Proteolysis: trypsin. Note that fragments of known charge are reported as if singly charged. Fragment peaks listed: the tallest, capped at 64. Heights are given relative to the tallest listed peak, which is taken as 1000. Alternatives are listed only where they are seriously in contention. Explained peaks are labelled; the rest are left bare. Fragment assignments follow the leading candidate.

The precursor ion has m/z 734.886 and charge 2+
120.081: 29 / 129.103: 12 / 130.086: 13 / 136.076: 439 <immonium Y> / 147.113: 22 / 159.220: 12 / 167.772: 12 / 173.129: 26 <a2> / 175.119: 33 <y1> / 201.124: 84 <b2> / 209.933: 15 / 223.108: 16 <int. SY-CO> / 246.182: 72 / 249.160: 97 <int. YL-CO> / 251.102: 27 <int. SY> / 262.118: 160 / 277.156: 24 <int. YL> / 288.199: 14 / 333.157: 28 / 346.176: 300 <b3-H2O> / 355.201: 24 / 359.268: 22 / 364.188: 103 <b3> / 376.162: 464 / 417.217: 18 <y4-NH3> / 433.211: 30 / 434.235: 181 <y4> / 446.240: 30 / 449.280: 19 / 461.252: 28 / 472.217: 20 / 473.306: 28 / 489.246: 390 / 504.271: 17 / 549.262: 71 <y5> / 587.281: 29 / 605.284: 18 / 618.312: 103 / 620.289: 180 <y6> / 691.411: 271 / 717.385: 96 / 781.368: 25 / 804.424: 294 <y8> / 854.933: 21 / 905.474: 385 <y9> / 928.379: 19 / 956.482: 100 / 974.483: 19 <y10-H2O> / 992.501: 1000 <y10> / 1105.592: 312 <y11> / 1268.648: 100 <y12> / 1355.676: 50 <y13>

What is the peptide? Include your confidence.
LSYLSTALADSATR
Certainty: almost certain